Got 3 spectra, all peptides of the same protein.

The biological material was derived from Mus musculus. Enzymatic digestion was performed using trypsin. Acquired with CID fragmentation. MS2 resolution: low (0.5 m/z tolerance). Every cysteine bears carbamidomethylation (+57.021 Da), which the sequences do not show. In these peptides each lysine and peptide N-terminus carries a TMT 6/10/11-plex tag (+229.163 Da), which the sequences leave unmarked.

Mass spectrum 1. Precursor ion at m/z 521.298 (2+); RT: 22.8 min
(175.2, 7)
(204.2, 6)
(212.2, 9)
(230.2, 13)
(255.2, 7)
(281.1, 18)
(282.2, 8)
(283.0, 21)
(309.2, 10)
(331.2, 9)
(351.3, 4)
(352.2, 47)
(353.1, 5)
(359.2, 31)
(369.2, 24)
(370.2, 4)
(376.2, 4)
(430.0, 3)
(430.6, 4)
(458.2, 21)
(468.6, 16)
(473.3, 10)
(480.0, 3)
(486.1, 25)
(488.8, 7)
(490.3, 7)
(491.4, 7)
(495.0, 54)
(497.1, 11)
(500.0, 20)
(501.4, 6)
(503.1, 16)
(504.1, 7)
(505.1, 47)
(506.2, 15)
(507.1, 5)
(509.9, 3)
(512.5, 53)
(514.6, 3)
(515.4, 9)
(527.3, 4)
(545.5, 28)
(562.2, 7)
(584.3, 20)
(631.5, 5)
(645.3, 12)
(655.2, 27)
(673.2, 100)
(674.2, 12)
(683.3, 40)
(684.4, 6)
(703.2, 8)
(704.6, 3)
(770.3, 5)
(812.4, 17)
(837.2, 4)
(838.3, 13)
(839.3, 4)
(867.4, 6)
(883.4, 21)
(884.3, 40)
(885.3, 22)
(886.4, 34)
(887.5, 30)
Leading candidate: EVSQPPR
ID confidence: secure, 99%
Fragment annotation:
673.2  b4
512.5  precursor-H2O²⁺
683.3  y6
359.2  b1
545.5  b3
655.2  b4-H2O
369.2  y3
458.2  b2
584.3  y5
674.2  b4 isotope
497.1  y4
331.2  a1
255.2  y2-NH3
175.2  y1
684.4  y6 isotope
867.4  b6
770.3  b5
351.3  y3-H2O
527.3  b3-H2O
370.2  y3 isotope

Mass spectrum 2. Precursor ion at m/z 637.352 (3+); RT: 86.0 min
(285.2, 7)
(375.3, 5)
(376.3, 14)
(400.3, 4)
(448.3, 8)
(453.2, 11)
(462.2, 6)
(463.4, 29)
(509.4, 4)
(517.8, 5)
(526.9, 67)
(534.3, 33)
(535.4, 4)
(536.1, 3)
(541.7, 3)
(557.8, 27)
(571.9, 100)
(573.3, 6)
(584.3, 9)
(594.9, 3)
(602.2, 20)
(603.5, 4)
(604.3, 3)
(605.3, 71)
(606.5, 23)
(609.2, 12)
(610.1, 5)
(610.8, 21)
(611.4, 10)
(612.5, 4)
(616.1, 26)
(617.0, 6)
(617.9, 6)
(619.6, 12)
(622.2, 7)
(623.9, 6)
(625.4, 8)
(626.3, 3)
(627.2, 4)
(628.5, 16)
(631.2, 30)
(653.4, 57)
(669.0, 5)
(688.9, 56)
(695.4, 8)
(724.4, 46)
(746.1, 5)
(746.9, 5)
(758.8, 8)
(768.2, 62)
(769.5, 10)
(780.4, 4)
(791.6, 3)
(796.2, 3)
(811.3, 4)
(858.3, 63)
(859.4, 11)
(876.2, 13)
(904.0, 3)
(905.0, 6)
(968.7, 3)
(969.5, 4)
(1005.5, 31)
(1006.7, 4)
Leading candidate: LTEVADFHYAASK
ID confidence: secure, 99%
Fragment annotation:
571.9  b8²⁺
605.3  y4
526.9  y7²⁺
858.3  b6
768.2  y5 or b12²⁺
653.4  b9²⁺
688.9  b10²⁺
724.4  b11²⁺
534.3  y3
1005.5  b7
631.2  precursor-H2O³⁺
463.4  y2
606.5  y4 isotope
610.8  y9-H2O²⁺
376.3  y1
859.4  b6 isotope
453.2  y6²⁺
584.3  y8²⁺
758.8  b12-H2O²⁺
573.3  b3
535.4  y3 isotope

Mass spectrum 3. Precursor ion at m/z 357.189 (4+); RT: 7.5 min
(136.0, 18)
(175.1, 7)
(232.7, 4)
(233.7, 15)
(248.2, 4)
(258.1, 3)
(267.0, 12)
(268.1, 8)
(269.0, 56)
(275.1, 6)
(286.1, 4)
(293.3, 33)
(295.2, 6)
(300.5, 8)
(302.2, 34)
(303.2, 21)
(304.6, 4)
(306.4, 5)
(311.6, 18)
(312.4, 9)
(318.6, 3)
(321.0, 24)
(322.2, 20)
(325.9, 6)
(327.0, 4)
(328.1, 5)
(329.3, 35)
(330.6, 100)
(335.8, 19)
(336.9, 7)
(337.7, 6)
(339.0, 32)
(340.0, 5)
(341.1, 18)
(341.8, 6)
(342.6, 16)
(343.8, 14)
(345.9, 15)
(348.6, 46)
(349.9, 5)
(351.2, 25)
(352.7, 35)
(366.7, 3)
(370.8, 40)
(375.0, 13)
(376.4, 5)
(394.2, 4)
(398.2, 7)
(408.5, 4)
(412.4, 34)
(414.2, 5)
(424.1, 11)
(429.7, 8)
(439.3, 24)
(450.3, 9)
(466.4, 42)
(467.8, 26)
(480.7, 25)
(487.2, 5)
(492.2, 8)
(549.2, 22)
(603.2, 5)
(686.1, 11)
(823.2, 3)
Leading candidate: VYGHHHYQR
ID confidence: secure, 99%
Fragment annotation:
466.4  y3
370.8  y5²⁺
329.3  b1
352.7  precursor-H2O⁴⁺
412.4  b5²⁺
302.2  y4²⁺
293.3  y6³⁺
467.8  y7²⁺
480.7  b6²⁺
439.3  y6²⁺
321.0  b6³⁺
549.2  b3 or y8²⁺
136.0  Imm-Y
233.7  y3²⁺
343.8  b4²⁺
492.2  b2
175.1  y1

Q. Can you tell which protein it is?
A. Ectopic P granules protein 5 homolog (Epg5, Q80TA9).